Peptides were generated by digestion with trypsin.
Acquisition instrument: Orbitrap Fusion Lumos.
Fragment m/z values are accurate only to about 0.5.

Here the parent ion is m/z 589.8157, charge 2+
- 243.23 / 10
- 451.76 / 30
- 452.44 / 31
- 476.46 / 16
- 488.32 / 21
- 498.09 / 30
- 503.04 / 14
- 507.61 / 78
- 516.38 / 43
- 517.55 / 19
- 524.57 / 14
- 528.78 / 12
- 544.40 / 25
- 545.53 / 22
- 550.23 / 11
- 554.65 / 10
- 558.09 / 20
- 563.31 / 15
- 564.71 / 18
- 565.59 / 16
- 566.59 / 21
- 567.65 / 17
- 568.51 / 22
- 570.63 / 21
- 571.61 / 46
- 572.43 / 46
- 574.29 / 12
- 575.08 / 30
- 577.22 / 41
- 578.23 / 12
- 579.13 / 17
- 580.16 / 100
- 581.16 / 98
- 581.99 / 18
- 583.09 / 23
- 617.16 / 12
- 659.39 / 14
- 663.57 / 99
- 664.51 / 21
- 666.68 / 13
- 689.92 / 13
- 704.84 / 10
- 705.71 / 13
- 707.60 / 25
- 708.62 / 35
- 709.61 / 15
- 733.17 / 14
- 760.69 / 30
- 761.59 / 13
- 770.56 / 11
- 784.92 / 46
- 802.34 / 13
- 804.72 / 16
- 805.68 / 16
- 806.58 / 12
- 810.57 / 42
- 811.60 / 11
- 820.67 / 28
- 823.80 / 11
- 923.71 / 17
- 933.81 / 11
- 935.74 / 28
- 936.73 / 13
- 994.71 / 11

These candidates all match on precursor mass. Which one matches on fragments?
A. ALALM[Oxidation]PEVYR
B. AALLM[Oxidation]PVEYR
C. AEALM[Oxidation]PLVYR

ALALM[Oxidation]PEVYR (A).

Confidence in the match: high
Marked peaks: y5 = 663.57, b5 = 516.38, y6 = 810.57, y8^2 = 498.09, y4 = 566.59, y5 isotope = 664.51, b5 isotope = 517.55, y7 = 923.71, y8 = 994.71, y6 isotope = 811.60, y9^2 = 554.65